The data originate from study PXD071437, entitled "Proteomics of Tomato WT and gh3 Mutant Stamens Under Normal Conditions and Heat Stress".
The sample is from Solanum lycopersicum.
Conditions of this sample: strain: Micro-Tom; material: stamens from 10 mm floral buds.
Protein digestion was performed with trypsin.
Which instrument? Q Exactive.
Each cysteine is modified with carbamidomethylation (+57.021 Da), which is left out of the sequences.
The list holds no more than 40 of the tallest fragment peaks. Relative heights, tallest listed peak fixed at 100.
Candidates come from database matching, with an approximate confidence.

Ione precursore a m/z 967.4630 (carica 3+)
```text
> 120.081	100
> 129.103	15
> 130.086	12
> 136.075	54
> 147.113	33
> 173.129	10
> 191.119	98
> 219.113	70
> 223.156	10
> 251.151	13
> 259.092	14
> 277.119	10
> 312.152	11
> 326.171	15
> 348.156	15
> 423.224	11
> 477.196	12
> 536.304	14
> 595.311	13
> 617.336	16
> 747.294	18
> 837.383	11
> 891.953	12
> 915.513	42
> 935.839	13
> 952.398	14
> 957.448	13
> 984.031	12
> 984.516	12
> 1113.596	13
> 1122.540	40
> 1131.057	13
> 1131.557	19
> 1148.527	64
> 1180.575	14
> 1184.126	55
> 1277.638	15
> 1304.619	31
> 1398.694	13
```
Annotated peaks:
  147.113 y(1) +K
  837.383 y(7)
  952.398 y(8) +D
  1148.527 y(10) +PV
  1304.619 y(12) +GV
  1131.057 y(20)++
  219.113 b(2) +AF
  348.156 b(3) +E
  477.196 b(4) +E
  129.103 y(1)-H2O
  130.086 y(1)-NH3
  1122.540 y(20)-NH3++
  191.119 a(2)
  259.092 int(EE)
  277.119 int(FE)
  312.152 int(PVD)
  120.081 immonium F
  136.075 immonium Y
  1131.557 y(20)++ iso1
Rank 1: AFEEYGFFQIINHGVPVDLMDEAMK
Probability correct: 0.90
Elemental formula: C133H194N30O39S2 | Calculated monoisotopic mass: 2899.3561 Da | Mass error: +3.8 ppm | Matched intensity: 66% | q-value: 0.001